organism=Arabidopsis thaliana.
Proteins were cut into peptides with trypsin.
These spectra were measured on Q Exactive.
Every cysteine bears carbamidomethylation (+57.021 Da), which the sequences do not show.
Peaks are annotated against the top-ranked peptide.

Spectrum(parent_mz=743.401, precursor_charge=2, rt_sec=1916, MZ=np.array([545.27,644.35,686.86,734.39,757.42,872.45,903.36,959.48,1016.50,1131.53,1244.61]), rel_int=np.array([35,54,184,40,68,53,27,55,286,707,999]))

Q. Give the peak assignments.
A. y5 at 545.27, y7 +IV at 757.42, y8 +D at 872.45, y9 +S at 959.48, y10 +G at 1016.50, y11 +D at 1131.53, y12 +I at 1244.61, y13++ +K at 686.86

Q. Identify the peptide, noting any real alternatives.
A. LKIDGSDIVSEGPR
Certainty: 0.99
Other contenders: none

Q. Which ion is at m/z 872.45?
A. mz=872.45; ion=y8; description=the last 8 residues (DIVSEGPR), charge 1+